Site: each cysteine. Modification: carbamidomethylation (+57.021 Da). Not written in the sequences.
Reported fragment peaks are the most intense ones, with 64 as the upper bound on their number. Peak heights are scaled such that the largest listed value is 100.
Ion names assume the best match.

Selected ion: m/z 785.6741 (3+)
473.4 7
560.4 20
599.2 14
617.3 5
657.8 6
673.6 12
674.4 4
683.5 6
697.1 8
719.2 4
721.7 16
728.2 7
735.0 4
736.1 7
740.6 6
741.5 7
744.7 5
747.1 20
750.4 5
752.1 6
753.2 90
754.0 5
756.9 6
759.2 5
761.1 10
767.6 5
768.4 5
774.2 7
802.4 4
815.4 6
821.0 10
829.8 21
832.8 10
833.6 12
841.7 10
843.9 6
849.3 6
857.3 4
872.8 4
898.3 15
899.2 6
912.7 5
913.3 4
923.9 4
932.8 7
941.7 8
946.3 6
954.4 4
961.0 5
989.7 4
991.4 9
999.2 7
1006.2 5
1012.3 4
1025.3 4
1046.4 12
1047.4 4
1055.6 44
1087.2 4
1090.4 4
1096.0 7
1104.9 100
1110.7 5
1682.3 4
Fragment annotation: y4 = 473.4, y5 +S = 560.4, y6 +I = 673.6, y7 +E = 802.4, y12++ = 721.7, y14++ +SE = 829.8, y17++ +GS(+79.97)V = 991.4, b14++ = 841.7, b15++ +I = 898.3, b18++ +SNL = 1055.6, y14-H2O++ = 821.0, b8-H3PO4 = 815.4, b14-H2O++ = 832.8, b6-H3PO4 or y10-NH3++ = 599.2, y9 or b18-H2O++ = 1046.4, y19++ or b19++ = 1104.9, parent-H3PO4+++ = 753.2
Candidates, best first:
  FIIGS(+79.97)VSEDNS(+79.97)EDEISNLVK, 50%
  FIIGSVS(+79.97)EDNS(+79.97)EDEISNLVK, 45%
The peaks do not settle the modification site.
Observed mass: 2354.000 Da

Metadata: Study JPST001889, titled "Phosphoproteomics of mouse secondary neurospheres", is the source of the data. Species of origin: Mus musculus. Sample conditions: material: secondary neurospheres (neural stem cells). Enzymatic digestion was performed using trypsin. These spectra were measured on LTQ Orbitrap. Expect fragment mass errors of up to 0.5 m/z.